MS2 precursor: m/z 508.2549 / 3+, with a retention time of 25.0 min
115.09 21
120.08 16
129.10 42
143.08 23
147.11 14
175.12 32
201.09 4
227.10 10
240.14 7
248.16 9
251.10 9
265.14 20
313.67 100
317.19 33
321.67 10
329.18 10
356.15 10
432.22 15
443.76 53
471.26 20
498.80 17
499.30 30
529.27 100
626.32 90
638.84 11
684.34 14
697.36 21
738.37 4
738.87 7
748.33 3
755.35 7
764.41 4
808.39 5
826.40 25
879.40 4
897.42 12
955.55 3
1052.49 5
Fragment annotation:
ion	m/z
y1 +R	175.12
y3 +AA	317.19
y4 +D	432.22
y5 +P	529.27
y5++	265.14
y6 +P	626.32
y6++	313.67
y10	1052.49
b2 +AA	143.08
b5 +EKA	471.26
b7 +PE	697.36
b8 +E	826.40
b9 +A	897.42
b8-H2O	808.39
a2	115.09
internal AE	201.09
internal PE	227.10
internal AEK	329.18
internal PEE	356.15
Best candidate: AAEKAPEEAPPDAAR (confidence 0.99)
Theoretical neutral mass: 1521.7423 Da
Share of listed intensity explained: 68%
Backbone bonds with an ion: 9 of 14
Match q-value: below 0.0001
From protein: Protein lin-28 homolog A (Lin28a, Q8K3Y3)
Location: 16-30
Neutral mass: 1521.743 Da

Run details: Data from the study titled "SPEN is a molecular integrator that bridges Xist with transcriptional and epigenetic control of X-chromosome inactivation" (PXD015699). The sample is from Mus musculus. Conditions of this sample: material: nuclear extract; extract: GFP-trap immunoprecipitate. Protein digestion was performed with trypsin. Acquisition: HCD on Q Exactive HF-X.